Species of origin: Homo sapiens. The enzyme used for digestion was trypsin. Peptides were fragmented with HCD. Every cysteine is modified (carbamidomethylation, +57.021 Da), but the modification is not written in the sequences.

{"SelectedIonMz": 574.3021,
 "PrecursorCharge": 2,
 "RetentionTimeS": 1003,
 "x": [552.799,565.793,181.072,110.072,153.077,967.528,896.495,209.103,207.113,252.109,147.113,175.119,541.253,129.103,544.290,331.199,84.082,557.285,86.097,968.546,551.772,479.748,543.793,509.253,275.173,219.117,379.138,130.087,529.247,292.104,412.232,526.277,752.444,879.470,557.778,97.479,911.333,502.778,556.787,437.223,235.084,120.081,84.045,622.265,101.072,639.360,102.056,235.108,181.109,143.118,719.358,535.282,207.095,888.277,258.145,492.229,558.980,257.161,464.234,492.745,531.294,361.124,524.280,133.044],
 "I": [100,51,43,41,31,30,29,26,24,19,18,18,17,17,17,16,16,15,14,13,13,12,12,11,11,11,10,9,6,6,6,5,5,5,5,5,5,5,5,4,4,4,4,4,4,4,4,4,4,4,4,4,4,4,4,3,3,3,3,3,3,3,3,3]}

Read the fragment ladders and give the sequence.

The 2+ precursor at m/z 574.3021 corresponds to a neutral mass of 1146.590 Da.

y series, C-terminal end first, starting from the mass of water plus a proton (19.018):
y1 147.113: +128.095 = K
y2 275.173: +128.060 = Q
y3 412.232: +137.059 = H
y4 526.277: +114.045 = N
y5 639.360: +113.083 = L/I
y6 752.444: +113.084 = L/I
y8 896.495: +144.051 = possibly G + S (order not shown)
y9 967.528: +71.033 = A
Final y -> MH+: 180.07 = H with the terminal +43.01

Reading from the N-terminal end, the b series starts at a proton (1.007):
b1 181.072: +180.065 = H with the terminal +43.01
b2 252.109: +71.037 = A
b 509.253: +257.144 = possibly E + K, or R + T (order not shown)

That gives [Carbamyl]-HA[gap 144.051]LLNHQK; these steps do not settle the rest. I and L are not distinguished.

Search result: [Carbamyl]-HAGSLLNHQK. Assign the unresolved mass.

- GS: calculated 144.053, observed 144.051
Peptide mass: 1146.589 Da (calculated).

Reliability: confident
Fragment annotation: Q-NH3 immonium 84.05, K-NH3 immonium 84.08, L/I immonium 86.10, Q immonium 101.07, H immonium 110.07, y1-H2O 129.10, y1-NH3 130.09, y1 147.11, a1 153.08, b1 181.07, b2 252.11, y2-H2O 257.16, y2-NH3 258.15, y2 275.17, y3 412.23, b8²⁺ 437.22, b9-NH3²⁺ 492.75, b5 509.25, y4 526.28, precursor-NH3²⁺ 565.79, y5 639.36, b7-NH3 719.36, y6 752.44, y8-NH3 879.47, y8 896.50, y9 967.53